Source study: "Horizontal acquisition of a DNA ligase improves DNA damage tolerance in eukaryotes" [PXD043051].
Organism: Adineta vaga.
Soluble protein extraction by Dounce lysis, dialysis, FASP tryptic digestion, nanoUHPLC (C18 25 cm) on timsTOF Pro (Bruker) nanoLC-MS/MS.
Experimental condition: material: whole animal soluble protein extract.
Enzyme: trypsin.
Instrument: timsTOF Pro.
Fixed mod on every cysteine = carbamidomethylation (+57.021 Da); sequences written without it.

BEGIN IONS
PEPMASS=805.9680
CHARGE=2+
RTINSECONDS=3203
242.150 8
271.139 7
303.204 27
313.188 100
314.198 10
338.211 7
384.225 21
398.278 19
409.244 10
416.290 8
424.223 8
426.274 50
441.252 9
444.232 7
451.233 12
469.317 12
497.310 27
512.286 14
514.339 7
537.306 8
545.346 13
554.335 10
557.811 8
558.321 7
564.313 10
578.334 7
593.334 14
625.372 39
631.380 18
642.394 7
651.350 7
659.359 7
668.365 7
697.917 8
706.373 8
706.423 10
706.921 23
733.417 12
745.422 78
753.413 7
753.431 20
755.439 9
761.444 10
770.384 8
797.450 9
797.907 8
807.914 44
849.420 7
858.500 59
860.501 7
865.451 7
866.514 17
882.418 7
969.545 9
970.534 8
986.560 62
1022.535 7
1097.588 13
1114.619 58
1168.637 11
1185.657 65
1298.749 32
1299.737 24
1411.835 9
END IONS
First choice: AQLIAQQINSQLGVK
Posterior probability: 0.99
Chemical formula: C70H123N21O22
Theoretical neutral mass: 1609.9152 Da
Observed mass: 1609.921 Da
Order not shown by the fragments: A1-Q2, S10-Q11, G13-K15
Interpreted peaks: b3+ 313.188 | y7+ 745.422 | y11+ 1185.657 | y9+ 986.560 | y8+ 858.500 | y10+ 1114.619 | b4+ 426.274 | b6+ 625.372 | y12+ 1298.749 | b5+ 497.310 | y3+ 303.204 | b7+ 753.431 | y4-H2O+ 398.278 | y6+ 631.380 | b8+ 866.514 | y11++ 593.334 | y10-NH3+ 1097.588 | a5+ 469.317 | y11-NH3+ 1168.637 | b4-NH3+ 409.244 | y14-H2O++ 761.444 | y13++ 706.423 | y9-NH3+ 969.545 | parent-NH3++ 797.450 | y13+ 1411.835 | y4+ 416.290 | y10++ 557.811 | int(QL) 242.150 | y13-NH3++ 697.917